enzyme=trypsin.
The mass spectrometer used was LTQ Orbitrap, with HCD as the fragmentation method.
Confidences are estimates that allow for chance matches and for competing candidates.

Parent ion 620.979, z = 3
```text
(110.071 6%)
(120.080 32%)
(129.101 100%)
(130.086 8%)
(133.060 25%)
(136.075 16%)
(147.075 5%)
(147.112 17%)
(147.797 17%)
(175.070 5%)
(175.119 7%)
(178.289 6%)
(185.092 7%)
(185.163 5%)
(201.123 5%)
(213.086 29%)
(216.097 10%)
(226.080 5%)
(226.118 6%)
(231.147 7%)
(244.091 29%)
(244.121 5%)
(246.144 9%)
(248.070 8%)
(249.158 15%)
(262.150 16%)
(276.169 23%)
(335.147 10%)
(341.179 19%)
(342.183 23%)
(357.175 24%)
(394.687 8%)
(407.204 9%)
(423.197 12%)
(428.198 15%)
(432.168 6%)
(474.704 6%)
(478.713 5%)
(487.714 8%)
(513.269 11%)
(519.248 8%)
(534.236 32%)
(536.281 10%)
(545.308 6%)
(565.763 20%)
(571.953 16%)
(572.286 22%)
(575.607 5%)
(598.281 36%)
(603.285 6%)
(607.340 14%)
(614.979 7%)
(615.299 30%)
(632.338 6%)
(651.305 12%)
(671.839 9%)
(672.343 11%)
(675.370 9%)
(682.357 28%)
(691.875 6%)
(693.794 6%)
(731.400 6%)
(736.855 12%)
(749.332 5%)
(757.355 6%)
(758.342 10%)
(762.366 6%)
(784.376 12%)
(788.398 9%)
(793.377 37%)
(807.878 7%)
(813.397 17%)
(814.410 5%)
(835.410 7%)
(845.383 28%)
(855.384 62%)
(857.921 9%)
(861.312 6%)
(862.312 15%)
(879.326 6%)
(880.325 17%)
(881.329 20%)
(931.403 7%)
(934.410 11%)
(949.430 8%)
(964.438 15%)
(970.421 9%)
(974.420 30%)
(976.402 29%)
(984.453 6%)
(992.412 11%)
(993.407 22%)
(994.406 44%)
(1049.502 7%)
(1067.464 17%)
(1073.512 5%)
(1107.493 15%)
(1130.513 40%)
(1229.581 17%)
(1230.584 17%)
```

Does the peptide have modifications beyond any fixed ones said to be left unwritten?
Modifications to report: none.

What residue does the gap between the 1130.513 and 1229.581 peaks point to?
For a gap of 99.068, the match is valine (V), with residue mass 99.068.

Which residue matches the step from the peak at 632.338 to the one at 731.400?
A gap of 99.062 fits valine (V), residue mass 99.068.

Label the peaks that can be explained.
- 147.112: y1 +K
- 536.281: y5
- 651.305: y6 +D
- 394.687: y7^2 +H
- 845.383: y8 +G
- 423.197: y8^2
- 974.420: y9 +E
- 487.714: y9^2
- 1073.512: y10 +V
- 1130.513: y11 +G
- 565.763: y11^2
- 1229.581: y12 +V
- 615.299: y12^2
- 671.839: y13^2 +I
- 793.377: y15^2 +NE
- 571.953: y16^3 +K
- 276.169: b2 +FK
- 519.248: b4 +NE
- 632.338: b5 +I
- 731.400: b6 +V
- 784.376: b15^2
- 857.921: b16^2 +F
- 129.101: y1-18
- 130.086: y1-17
- 478.713: y9-18^2
- 614.979: precursor-18^3
- 357.175: int(NEI)
- 110.071: imm. H
- 120.080: imm. F
- 572.286: y16^3 13C
- 672.343: y13^2 13C
- 1230.584: y12 13C

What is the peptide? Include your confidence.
{"FKNEIVGVEGHDANGFK": 0.99}